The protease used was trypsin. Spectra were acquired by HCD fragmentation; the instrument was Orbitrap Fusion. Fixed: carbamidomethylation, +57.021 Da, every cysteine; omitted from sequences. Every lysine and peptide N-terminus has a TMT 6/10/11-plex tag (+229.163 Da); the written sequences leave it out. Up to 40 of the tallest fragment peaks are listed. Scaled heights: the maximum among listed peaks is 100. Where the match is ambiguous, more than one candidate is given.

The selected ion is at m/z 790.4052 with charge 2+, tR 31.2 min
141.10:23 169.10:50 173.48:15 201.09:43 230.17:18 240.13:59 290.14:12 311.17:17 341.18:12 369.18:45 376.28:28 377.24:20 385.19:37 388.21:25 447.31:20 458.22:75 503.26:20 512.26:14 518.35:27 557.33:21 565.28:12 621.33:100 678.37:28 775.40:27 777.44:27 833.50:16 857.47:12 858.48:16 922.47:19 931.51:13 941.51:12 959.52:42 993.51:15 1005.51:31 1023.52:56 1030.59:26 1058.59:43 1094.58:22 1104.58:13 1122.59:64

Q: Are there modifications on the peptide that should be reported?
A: Yes, it carries oxidation on M3.

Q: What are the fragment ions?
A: 201.09 y2-H2O, 230.17 tag ion, 240.13 PAA internal, 290.14 y3, 369.18 PAAE internal, 377.24 b1, 458.22 y5, 557.33 b3-CH4SO, 621.33 b3, 775.40 b5, 922.47 b6, 959.52 b7-CH4SO, 1005.51 b7-H2O, 1023.52 b7, 1058.59 b8-CH4SO, 1094.58 a8, 1104.58 b8-H2O, 1122.59 b8

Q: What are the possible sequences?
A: FPM[Oxidation]PGFTVPAAEA
Reliability: high, 95%

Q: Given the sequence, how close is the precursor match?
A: Referenced to the computed m/z of 790.4050, the error is +0.2 ppm.

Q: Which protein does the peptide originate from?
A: Serine hydroxymethyltransferase (CHLRE_06g293950v5, A0A2K3DQH9), residues 475 to 487.